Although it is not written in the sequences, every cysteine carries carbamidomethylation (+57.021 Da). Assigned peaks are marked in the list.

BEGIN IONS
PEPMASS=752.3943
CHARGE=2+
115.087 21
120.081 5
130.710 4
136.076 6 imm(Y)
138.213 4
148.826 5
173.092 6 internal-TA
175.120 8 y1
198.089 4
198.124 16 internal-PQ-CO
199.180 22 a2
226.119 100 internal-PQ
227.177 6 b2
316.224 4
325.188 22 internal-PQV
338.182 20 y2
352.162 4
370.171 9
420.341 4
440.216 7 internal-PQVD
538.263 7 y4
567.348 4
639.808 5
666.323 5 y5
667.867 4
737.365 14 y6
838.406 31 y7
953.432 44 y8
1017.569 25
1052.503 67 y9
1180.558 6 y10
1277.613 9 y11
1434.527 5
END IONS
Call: LIPQVDTAQAEYR (prob. 0.99)
Modified residues: none | Formula: C66H106N18O22 | Theoretical neutral mass: 1502.7729 Da | Precursor mass error: +0.8 ppm | Bond coverage: 10 of 12 | Neutral mass: 1502.774 Da | Stretches of unproven order: A10-E11

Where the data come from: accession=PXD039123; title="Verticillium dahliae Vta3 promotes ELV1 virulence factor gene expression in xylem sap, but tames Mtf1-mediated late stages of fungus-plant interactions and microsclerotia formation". Species sampled: Verticillium dahliae JR2. The sample: strain: JR2; material: mycelium; medium: potato dextrose medium; time: 5 days growth; extract: GFP-Trap pull-down eluate. Enzyme: trypsin. Instrument used: Q Exactive HF. Fragments with a clear isotope pattern were recalculated as singly charged ions.